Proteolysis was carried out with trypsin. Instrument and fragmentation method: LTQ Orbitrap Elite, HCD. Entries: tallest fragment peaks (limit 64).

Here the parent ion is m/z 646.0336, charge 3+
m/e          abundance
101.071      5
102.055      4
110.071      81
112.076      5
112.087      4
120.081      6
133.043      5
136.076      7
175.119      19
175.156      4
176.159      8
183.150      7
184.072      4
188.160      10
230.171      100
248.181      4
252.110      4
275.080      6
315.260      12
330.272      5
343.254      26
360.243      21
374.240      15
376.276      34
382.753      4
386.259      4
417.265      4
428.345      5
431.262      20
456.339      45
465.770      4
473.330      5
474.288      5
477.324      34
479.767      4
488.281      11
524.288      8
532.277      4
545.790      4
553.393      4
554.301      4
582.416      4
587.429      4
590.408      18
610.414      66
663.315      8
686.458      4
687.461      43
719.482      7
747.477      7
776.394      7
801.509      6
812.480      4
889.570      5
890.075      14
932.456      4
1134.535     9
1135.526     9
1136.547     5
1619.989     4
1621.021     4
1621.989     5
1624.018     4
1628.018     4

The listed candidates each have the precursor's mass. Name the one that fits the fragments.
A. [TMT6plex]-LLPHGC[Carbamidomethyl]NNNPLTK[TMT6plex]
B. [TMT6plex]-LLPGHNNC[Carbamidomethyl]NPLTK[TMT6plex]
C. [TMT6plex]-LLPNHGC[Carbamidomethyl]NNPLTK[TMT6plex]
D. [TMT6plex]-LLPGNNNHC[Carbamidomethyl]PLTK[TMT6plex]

Result: B, [TMT6plex]-LLPGHNNC[Carbamidomethyl]NPLTK[TMT6plex]. Matched b and y ions stand at 10 for A, 13 for B, 9 for C and 8 for D.

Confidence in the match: 0.99
Labelled peaks: 376.28 [y1] | 477.32 [y2] | 590.41 [y3] | 687.46 [y4] | 801.51 [y5] | 343.25 [b1] | 456.34 [b2] | 553.39 [b3] | 610.41 [b4] | 747.48 [b5] | 374.24 [b5^2] | 431.26 [b6^2] | 488.28 [b7^2] | 479.77 [b7-NH3^2] | 315.26 [a1] | 428.35 [a2] | 582.42 [a4] | 719.48 [a5] | 252.11 [HN internal] | 275.08 [NC[Carbamidomethyl] internal] | 110.07 [immonium H] | 133.04 [immonium C(cam)] | 230.17 [intact tag]